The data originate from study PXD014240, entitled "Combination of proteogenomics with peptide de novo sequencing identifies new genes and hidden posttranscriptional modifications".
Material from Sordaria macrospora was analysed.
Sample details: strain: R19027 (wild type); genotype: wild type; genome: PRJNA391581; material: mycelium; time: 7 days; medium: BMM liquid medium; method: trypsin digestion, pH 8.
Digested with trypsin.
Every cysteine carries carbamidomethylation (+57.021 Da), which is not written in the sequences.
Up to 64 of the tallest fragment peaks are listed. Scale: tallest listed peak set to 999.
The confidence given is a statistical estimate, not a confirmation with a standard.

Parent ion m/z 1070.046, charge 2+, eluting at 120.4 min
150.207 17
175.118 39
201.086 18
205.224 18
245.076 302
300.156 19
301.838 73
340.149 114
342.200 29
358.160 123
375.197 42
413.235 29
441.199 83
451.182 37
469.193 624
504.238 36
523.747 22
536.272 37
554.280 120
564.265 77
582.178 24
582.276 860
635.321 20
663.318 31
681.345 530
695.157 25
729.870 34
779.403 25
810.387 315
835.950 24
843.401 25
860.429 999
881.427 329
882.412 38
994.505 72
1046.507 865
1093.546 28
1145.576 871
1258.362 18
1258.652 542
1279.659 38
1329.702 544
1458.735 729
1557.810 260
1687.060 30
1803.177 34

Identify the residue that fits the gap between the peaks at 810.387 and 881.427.
Gap: 71.040 | Match: alanine (A) | Residue mass: 71.037

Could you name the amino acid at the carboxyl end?
Arginine (R)

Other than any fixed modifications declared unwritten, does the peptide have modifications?
Yes, the peptide is modified: cyclisation to pyroglutamate on the N-terminus.

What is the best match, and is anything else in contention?
* (-17.03)-QIDELVEAIVWPMKEAER	99%

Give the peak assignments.
175.118: y1; 375.197: y3; 504.238: y4; 860.429: y7; 1046.507: y8; 1145.576: y9; 1258.652: y10; 1329.702: y11; 1458.735: y12; 729.870: y12^2+; 1557.810: y13; 779.403: y13^2+; 835.950: y14^2+; 340.149: b3; 469.193: b4; 582.276: b5; 681.345: b6; 810.387: b7; 881.427: b8; 994.505: b9; 1279.659: b11; 843.401: y7-17; 451.182: b4-18; 564.265: b5-18; 441.199: a4; 554.280: a5; 201.086: internal EA; 245.076: internal DE; 300.156: internal VEA; 342.200: internal ELV; 358.160: internal IDE

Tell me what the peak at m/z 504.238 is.
At m/z 504.238 the ion is y4, which denotes the last 4 residues (EAER), charge 1+.